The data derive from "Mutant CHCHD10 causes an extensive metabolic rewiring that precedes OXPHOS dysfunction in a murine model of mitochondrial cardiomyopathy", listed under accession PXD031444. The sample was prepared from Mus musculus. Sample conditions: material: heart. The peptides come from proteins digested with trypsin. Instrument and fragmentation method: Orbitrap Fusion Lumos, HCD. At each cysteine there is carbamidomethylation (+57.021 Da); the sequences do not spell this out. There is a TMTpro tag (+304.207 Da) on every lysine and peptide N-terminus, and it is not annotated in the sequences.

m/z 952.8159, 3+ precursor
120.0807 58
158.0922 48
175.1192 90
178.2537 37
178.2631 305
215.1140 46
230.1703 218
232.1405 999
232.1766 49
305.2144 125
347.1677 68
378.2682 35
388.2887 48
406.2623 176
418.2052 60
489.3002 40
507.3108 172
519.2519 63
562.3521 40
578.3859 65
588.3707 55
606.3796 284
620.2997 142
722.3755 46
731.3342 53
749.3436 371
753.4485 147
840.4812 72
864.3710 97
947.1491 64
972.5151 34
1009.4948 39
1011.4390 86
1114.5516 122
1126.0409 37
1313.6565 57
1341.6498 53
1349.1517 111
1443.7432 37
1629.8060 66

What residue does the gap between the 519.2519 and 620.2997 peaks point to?
The gap comes to 101.0478. The residue that fits is threonine (T), residue mass 101.0477.

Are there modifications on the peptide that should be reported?
None.

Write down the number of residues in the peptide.
The peptide is 20 residues long.

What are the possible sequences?
TTVFSCNLGEKFDETTADGR - firm

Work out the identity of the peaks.
y(1)+ (175.1192), y(2)+ (232.1405), y(3)+ (347.1677), y(4)+ (418.2052), y(5)+ (519.2519), y(6)+ (620.2997), y(7)+ (749.3436), y(8)+ (864.3710), y(9)+ (1011.4390), y(10)+ (1443.7432), y(10)++ (722.3755), y(12)+ (1629.8060), y(17)++ (1126.0409), b(1)+ (406.2623), b(2)+ (507.3108), b(3)+ (606.3796), b(4)+ (753.4485), b(5)+ (840.4812), b(7)+ (1114.5516), y(1)-NH3+ (158.0922), y(2)-NH3+ (215.1140), y(7)-H2O+ (731.3342), b(2)-H2O+ (489.3002), b(3)-H2O+ (588.3707), a(1)+ (378.2682), a(3)+ (578.3859), parent-NH3+++ (947.1491), EK internal (562.3521), immonium F (120.0807), cleaved tag (305.2144)

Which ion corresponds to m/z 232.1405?
Identity of m/z 232.1405: y(2)+ - the last 2 residues (GR), charge 1+.

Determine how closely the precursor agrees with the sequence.
+0.1 ppm, based on a calculated m/z of 952.8158.

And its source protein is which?
Fatty acid-binding protein 5 (Fabp5, Q05816), residues 62 to 81.

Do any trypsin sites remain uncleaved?
No cut occurred after K11, so the count is 1.